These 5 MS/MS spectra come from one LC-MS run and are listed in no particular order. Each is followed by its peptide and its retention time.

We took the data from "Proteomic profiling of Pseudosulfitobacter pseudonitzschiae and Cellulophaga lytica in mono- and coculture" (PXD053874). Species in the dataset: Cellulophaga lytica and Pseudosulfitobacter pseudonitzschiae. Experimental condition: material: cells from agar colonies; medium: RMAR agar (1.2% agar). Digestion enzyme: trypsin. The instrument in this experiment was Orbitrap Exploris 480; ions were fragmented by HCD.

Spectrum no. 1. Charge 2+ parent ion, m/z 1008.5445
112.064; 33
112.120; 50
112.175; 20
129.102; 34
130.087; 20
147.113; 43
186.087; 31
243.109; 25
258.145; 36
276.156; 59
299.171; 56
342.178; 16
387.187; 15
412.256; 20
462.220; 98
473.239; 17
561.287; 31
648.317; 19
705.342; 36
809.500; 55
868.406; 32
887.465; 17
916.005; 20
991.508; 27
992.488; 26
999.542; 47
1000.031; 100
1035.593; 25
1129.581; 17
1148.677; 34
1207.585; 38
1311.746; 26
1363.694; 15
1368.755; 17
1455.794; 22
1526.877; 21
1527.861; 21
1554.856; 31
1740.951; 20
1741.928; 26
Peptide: NALLQLRPEIYGSVGEEK
Conf.: very high, 99%
Interpreted peaks: 147.113 = y1, 276.156 = y2, 462.220 = y4, 561.287 = y5, 648.317 = y6, 705.342 = y7, 868.406 = y8, 1207.585 = y11, 1363.694 = y12, 916.005 = y16++, 186.087 = b2, 299.171 = b3, 412.256 = b4, 809.500 = b7, 1035.593 = b9, 1148.677 = b10, 1311.746 = b11, 1368.755 = b12, 1455.794 = b13, 1554.856 = b14, 129.102 = y1-H2O, 130.087 = y1-NH3, 258.145 = y2-H2O, 387.187 = y3-H2O, 1526.877 = a14, 999.542 = prec-H2O++, 1000.031 = prec-NH3++
RT: 31.7 min

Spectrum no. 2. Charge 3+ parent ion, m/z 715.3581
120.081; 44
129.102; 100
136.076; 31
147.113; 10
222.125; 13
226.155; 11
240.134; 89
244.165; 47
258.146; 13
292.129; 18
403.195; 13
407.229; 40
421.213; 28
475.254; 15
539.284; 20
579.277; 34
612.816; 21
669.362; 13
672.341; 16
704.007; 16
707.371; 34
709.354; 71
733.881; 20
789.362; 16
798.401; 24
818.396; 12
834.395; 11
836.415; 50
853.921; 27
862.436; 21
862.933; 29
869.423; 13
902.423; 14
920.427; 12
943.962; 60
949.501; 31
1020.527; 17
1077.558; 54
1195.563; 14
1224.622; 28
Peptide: EKYQEELFGAIEKGDYPK
Conf.: very high, 99%
Interpreted peaks: 147.113 = y1, 244.165 = y2, 407.229 = y3, 579.277 = y5, 707.371 = y6, 836.415 = y7, 949.501 = y8, 475.254 = y8++, 1020.527 = y9, 1077.558 = y10, 539.284 = y10++, 1224.622 = y11, 612.816 = y11++, 669.362 = y12++, 733.881 = y13++, 798.401 = y14++, 862.436 = y15++, 943.962 = y16++, 672.341 = y17+++, 258.146 = b2, 421.213 = b3, 1195.563 = b10, 869.423 = b15++, 129.102 = y1-H2O, 226.155 = y2-H2O, 853.921 = y15-NH3++, 240.134 = b2-H2O, 403.195 = b3-H2O, 902.423 = b7-H2O, 709.354 = prec-H2O+++, 292.129 = int(YQ), 120.081 = imm. F, 136.076 = imm. Y, 862.933 = y15++ isotope
RT: 31.1 min

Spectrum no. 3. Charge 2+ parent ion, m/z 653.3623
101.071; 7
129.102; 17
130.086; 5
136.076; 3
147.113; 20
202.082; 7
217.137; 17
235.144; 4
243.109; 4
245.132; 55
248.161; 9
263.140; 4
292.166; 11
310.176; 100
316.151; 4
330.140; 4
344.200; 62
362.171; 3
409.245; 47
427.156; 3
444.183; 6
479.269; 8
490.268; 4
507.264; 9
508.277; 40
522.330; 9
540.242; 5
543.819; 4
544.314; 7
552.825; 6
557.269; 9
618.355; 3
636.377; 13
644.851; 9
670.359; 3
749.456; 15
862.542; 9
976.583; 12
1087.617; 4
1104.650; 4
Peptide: SNQNLLKPYTK
Conf.: very high, 99%
Interpreted peaks: 147.113 = y1, 248.161 = y2, 508.277 = y4, 636.377 = y5, 749.456 = y6, 862.542 = y7, 976.583 = y8, 1104.650 = y9, 552.825 = y9++, 202.082 = b2, 330.140 = b3, 444.183 = b4, 557.269 = b5, 670.359 = b6, 129.102 = y1-H2O, 130.086 = y1-NH3, 490.268 = y4-H2O, 618.355 = y5-H2O, 310.176 = y5-NH3++, 1087.617 = y9-NH3, 543.819 = y9-H2O++, 544.314 = y9-NH3++, 427.156 = b4-NH3, 540.242 = b5-NH3, 644.851 = prec-NH3++, 243.109 = int(NQ), 362.171 = int(PYT), 101.071 = imm. Q, 136.076 = imm. Y
RT: 17.4 min

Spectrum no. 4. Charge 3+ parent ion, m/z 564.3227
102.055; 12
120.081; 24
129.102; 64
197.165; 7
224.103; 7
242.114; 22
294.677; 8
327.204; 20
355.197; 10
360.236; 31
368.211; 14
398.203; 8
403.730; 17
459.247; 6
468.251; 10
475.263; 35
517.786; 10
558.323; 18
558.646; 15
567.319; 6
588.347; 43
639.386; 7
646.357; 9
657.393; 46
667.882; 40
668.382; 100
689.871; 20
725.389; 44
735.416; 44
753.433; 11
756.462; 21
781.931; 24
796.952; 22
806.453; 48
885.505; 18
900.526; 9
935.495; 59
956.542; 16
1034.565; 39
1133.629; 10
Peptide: KLASGTVVEAFLDKGR
Conf.: very high, 99%
Interpreted peaks: 360.236 = y3, 475.263 = y4, 588.347 = y5, 294.677 = y5++, 735.416 = y6, 368.211 = y6++, 806.453 = y7, 403.730 = y7++, 935.495 = y8, 468.251 = y8++, 1034.565 = y9, 517.786 = y9++, 1133.629 = y10, 567.319 = y10++, 646.357 = y12++, 689.871 = y13++, 725.389 = y14++, 781.931 = y15++, 558.323 = b6, 657.393 = b7, 756.462 = b8, 885.505 = b9, 956.542 = b10, 459.247 = y8-H2O++, 639.386 = b7-H2O, 558.646 = prec-NH3+++, 102.055 = imm. E, 120.081 = imm. F
RT: 30.4 min

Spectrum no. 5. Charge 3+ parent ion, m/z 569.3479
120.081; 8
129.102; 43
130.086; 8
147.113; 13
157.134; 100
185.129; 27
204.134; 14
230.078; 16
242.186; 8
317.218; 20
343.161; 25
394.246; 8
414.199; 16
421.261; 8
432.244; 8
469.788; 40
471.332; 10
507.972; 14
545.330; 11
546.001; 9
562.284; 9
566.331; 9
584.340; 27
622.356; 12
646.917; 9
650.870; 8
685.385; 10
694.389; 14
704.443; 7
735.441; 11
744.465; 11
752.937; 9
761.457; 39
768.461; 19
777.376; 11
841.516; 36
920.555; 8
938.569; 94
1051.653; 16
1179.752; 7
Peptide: AINDIKLPPAKLDIGK
Conf.: very high, 99%
Interpreted peaks: 147.113 = y1, 204.134 = y2, 317.218 = y3, 432.244 = y4, 545.330 = y5, 744.465 = y7, 841.516 = y8, 421.261 = y8++, 938.569 = y9, 469.788 = y9++, 1051.653 = y10, 1179.752 = y11, 646.917 = y12++, 761.457 = y14++, 507.972 = y14+++, 185.129 = b2, 414.199 = b4, 768.461 = b7, 129.102 = y1-H2O, 130.086 = y1-NH3, 920.555 = y9-H2O, 752.937 = y14-NH3++, 157.134 = a2, 230.078 = int(ND), 242.186 = int(IK), 343.161 = int(IND), 394.246 = int(PPAK), 622.356 = int(PPAKLD)
RT: 27.2 min